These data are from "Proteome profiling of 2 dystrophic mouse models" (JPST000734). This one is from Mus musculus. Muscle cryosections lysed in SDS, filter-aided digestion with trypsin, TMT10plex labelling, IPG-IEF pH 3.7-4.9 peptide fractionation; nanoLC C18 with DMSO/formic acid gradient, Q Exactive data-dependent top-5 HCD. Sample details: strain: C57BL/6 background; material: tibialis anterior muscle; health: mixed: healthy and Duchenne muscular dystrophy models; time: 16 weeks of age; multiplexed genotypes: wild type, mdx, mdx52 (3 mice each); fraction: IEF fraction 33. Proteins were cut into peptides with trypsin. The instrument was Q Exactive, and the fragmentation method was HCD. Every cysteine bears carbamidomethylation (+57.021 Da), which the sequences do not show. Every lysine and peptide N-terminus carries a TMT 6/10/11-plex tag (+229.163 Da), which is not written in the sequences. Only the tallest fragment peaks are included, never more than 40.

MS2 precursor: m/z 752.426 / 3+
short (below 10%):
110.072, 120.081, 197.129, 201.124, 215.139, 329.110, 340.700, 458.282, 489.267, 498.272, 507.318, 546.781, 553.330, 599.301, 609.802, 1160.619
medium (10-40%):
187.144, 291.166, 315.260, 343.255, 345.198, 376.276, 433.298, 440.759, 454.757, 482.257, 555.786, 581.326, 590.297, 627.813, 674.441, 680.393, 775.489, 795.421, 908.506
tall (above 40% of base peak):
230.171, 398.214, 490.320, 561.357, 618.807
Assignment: N(+0.98)HVVDISDSGLITIAGGK (confidence 99%)
Theoretical neutral mass: 2254.2575 Da; Bond coverage: 16 of 17; Protein's organism: Mus musculus; Measured neutral mass: 2254.256 Da; Residues whose order the peaks leave open: none
Identified fragments: immonium H 110.072, IT-CO internal 187.144, IT-H2O internal 197.129, IS internal 201.124, IT internal 215.139, cleaved tag 230.171, b3++ 291.166, b4++ 340.700, b1 345.198, y1 376.276, b5++ 398.214, y2 433.298, b6++ 454.757, b2 482.257, b7-H2O++ 489.267, y3 490.320, b7++ 498.272, b8-H2O++ 546.781, a3 553.330, b8++ 555.786, y4 561.357, b3 581.326, b9-H2O++ 590.297, b9++ 599.301, b10-H2O++ 618.807, b10++ 627.813, y5 674.441, b4 680.393, y6 775.489, b5 795.421, b6 908.506